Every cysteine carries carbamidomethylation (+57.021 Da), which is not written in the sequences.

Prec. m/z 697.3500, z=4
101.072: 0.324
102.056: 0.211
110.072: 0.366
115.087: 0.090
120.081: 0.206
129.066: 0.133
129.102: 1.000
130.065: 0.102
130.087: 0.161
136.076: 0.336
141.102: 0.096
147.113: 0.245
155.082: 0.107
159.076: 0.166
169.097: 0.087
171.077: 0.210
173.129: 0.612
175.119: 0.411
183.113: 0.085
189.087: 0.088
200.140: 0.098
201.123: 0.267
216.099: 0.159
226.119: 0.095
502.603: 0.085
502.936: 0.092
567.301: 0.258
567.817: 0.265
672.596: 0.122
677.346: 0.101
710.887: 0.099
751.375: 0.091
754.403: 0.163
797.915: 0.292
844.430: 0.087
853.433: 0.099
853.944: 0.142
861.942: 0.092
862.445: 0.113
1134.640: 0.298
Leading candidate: SLTSATSTSN(deam)IQSSASQPPRPQQGQVK
Certainty: 50%
Alternative assignments: SLTSATSTSNIQ(deam)SSASQPPRPQQGQVK, probability 35%; SLTSATSTSNIQSSASQPPRPQQGQVK isolated at M+1, probability 5%
Neutral mass: 2785.371 Da
Fragment assignments for the leading candidate: y(1) (147.113), y(10) (1134.640), y(10)^2 (567.817), y(13)^2 (710.887), y(14)^2 (754.403), y(15)^2 (797.915), y(16)^2 (861.942), b(2) (201.123), y(1)-18 (129.102), y(1)-17 (130.087), y(16)-17^2 (853.433), b(2)-18 (183.113), a(2) (173.129), imm. Q (101.072), y(16)^2+i (862.445)

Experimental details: Sample: Homo sapiens. The sample: material: peripheral blood mononuclear cells; treatment: inflammatory stimulation; extract: nuclear proteins; method: Q Exactive LC-MS/MS. Proteins were subjected to digestion with trypsin. Dissociation method: HCD.